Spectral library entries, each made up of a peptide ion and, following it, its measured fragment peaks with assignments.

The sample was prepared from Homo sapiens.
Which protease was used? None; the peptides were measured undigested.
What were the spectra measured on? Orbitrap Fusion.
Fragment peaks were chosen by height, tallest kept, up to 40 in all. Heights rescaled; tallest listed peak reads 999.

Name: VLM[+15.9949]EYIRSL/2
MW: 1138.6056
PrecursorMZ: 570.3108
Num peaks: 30
86.0961 95 imm(L/I)
136.0757 26 imm(Y)
180.1021 21
185.1649 70 a2
213.1600 39 b2
249.1603 15
360.1956 12 b3
375.2356 43 y3
488.3199 44 y4
489.2371 12 b4
552.2479 16
624.3468 32
651.3822 80 y5
652.3015 15 b5
750.3779 16
762.4163 16 y6-H2O
765.3876 13 b6
777.4282 13
780.4253 157 y6
790.4084 17
836.4388 14
863.4620 160 y7-CH4SO
921.4822 27 b7
927.4626 291 y7
976.5486 34 y8-CH4SO
1008.5184 23 b8
1040.5428 56 y8
1075.6101 36
1121.6005 23
1139.6147 999 prec
Probability: 99%

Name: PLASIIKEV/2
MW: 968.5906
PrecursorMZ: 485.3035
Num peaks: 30
84.0808 24 imm(K-NH3)
86.0962 70 imm(L/I)
129.1022 70
146.5990 16
146.6072 23
146.6247 16
173.1286 11
183.1494 100 a2
211.1445 50 b2
229.1187 24 y2-H2O
242.1863 18
254.1501 30 internal LAS-H2O
272.1607 27 internal LAS
282.1815 25 b3
351.2030 11 b4-H2O
369.2135 23 b4
375.2242 28 y3
385.2447 15 internal LASI
464.2865 17 b5-H2O
482.2974 14 b5
488.3069 17 y4
595.3813 12 b6
642.3832 25
666.4305 12
688.4236 20 y6
759.4602 67 y7
852.5134 31 b8
872.5432 22 y8
951.5861 19
969.5972 999 prec
Probability: 99%

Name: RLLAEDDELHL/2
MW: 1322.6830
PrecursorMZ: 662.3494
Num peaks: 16
110.0708 69 imm(H)
136.0753 10
251.1501 10 y2-H2O
269.1609 34 y2
698.3842 22 b6
753.0251 15
753.3589 15
813.4109 68 b7
914.4604 23 a8
942.4540 65 b8
1027.5425 40 a9
1055.5382 105 b9
1192.6005 30 b10
1210.6112 16
1323.6921 999 prec
2044.9154 21
Probability: 99%

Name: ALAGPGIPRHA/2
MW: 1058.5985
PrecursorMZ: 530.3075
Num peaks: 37
84.0811 22
86.0966 67 imm(L/I)
102.0552 10
110.0716 19 imm(H)
129.1028 24
156.0771 14
157.1344 39 a2
170.1546 15
173.1294 20
173.4794 24
173.4886 12
185.1297 29 b2
185.1659 19
201.1247 15
213.1609 11
227.1151 11 y2
254.1627 11
392.9556 13
401.2343 11
402.7294 22 y8++
471.2550 12
480.2713 99 y4
516.7864 31
520.7540 14
522.2924 20
527.1673 13
580.3525 18 b7
650.3795 40 y6
659.3586 14
718.3971 21
747.4318 127 y7
801.4558 16
804.4557 51 y8
805.4490 24
847.4324 34
875.4966 111 y9
1059.6101 999 prec
Probability: 99%